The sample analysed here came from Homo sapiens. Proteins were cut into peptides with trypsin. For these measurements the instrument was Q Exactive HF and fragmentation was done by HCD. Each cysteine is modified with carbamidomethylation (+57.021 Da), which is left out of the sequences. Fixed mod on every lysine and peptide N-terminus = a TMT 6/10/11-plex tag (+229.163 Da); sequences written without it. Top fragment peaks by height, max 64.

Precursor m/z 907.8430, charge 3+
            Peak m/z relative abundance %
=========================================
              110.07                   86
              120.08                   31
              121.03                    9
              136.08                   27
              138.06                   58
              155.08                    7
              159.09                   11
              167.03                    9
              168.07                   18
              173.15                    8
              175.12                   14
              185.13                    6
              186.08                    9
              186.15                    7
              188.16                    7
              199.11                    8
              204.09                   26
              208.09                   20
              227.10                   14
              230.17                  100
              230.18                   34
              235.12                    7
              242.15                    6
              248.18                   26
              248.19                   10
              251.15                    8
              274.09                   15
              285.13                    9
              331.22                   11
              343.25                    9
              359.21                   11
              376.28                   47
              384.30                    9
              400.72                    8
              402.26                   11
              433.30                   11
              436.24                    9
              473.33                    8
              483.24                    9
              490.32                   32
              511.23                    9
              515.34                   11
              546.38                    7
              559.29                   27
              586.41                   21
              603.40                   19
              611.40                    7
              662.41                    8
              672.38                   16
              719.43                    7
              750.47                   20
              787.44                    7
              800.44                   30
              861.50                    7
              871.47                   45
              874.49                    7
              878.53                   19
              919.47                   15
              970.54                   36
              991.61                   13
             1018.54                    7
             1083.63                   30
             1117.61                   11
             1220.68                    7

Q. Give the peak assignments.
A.
y_1: 376.28
y_2: 433.30
y_3: 490.32
y_4: 603.40
y_5: 750.47
y_6: 878.53
y_7: 991.61
b_1: 359.21
b_3: 559.29
b_4: 672.38
b_5: 800.44
b_6: 871.47
b_7: 970.54
b_8: 1083.63
b_9: 1220.68
y_6-NH3: 861.50
a_1: 331.22
a_2: 402.26
int PE-CO: 199.11
int PE: 227.10
int HP: 235.12
int LQ: 242.15
int LH: 251.15
int FH: 285.13
int HPEF: 511.23
immonium H: 110.07
immonium F: 120.08
tag ion: 230.17

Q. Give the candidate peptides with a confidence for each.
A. EAELQAVLHPEFHIQFLGGK
Match confidence: 99%
Other contenders: none

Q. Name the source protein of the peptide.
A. FAST kinase domain-containing protein 4 (TBRG4, Q969Z0), residues 424 to 443.